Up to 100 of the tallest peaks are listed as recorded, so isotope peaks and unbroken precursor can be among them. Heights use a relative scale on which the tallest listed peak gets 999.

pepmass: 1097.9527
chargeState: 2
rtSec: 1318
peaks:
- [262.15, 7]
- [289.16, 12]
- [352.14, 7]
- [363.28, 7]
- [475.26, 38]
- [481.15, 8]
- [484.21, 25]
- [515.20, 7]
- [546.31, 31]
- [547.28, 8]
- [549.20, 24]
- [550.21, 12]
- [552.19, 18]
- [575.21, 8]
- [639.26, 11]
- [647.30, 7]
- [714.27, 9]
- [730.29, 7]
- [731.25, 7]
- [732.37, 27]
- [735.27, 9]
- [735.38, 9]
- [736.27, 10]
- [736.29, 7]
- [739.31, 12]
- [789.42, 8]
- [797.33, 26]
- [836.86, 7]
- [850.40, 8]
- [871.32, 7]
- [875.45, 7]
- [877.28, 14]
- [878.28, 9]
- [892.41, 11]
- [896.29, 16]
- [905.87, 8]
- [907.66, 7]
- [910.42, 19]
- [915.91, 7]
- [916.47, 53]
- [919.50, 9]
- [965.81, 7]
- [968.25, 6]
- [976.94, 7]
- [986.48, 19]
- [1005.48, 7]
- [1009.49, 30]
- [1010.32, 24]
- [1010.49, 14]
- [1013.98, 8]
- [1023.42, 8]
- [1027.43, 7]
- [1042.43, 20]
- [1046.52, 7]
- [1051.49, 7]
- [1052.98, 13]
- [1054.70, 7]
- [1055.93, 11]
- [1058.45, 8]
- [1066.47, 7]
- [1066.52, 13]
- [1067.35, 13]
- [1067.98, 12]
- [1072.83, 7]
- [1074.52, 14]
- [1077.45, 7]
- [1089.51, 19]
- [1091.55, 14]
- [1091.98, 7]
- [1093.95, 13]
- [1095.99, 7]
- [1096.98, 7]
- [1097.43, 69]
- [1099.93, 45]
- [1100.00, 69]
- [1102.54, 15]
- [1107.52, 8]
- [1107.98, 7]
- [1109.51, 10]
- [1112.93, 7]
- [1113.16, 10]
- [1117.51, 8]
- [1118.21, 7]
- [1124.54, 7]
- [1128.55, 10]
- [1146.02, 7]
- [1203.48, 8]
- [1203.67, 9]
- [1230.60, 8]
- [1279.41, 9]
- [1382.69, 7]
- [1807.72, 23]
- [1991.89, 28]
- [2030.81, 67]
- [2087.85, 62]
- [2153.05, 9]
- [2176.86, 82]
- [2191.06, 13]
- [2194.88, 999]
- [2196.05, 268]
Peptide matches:
* SSDVC[+57.0215]ADC[+57.0215]N[+0.9840]GPDPSWASVNR: 0.80
* SSDVC[+57.0215]ADC[+57.0215]NGPDPSWASVNR at M+1: 0.05
The extra dalton could be deamidation or an isotope peak.
From protein: ARF GTPase-activating protein GIT2 (Git2, Q9JLQ2)
Residues: 7-26
Annotated peaks, taking the likeliest candidate:
2194.88,prec
916.47,y8
475.26,y4
546.31,y5
732.37,y6
549.20,b5
1010.32,b9
877.28,b8-H2O
1067.35,b10
289.16,y2
1128.55,y10
1279.41,b12
735.27,b7
878.28,b8-H2O isotope

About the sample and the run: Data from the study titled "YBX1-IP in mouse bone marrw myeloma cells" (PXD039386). Sample origin: Mus musculus. For digestion, trypsin was used. For these measurements the instrument was Q Exactive HF and fragmentation was done by CID.